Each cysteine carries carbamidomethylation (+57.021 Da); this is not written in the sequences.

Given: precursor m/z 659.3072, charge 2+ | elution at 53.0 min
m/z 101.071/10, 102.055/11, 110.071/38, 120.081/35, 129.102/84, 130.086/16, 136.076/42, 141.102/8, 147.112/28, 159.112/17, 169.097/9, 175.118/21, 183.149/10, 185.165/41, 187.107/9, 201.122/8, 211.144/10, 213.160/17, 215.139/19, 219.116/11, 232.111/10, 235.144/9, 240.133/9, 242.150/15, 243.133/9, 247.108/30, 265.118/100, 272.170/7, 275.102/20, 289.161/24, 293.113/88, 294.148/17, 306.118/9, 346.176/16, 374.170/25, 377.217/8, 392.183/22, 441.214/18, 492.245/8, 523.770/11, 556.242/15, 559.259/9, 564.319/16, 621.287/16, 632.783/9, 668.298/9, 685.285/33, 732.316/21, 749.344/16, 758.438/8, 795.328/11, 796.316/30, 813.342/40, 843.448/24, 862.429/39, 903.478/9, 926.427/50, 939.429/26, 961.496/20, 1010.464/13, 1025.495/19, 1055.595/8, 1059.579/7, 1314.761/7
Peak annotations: y1 +K at 147.112, y2 +M[+15.9949] at 294.148, y3 +F at 441.214, y4 +D at 556.242, y5 +E at 685.285, y6 +Q at 813.342, y7 +I at 926.427, y8 +V at 1025.495, b2 +EY at 293.113, b3 +V at 392.183, y1-H2O at 129.102, y1-NH3 at 130.086, y3-CH4SO at 377.217, y4-CH4SO at 492.245, y5-CH4SO at 621.287, y6-CH4SO at 749.344, y6-H2O at 795.328, y6-NH3 at 796.316, y7-CH4SO at 862.429, y8-CH4SO at 961.496, b2-H2O at 275.102, b3-H2O at 374.170, a1 at 102.055, a2 at 265.118, internal VI-CO at 185.165, internal VI at 213.160, internal IQ at 242.150, imm Q at 101.071, imm F at 120.081, imm Y at 136.076
Peptide: EYVIQEDFM[+15.9949]K
Estimated probability: 0.99
Modifications: oxidation on M9
Elemental formula: C59H88N12O20S
Matched intensity: 66%
Cleavages seen: 8 of 9
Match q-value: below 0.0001
Taxon: Nasonia vitripennis
Precursor neutral mass: 1316.600 Da
Order taken from the database: E1-Y2

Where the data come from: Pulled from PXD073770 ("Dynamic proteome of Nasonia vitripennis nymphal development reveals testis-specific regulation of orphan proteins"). organism=Nasonia vitripennis. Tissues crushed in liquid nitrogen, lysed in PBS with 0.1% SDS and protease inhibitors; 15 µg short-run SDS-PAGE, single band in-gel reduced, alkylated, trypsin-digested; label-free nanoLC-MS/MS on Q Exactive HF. Proteolysis was carried out with trypsin. The data come from Q Exactive HF.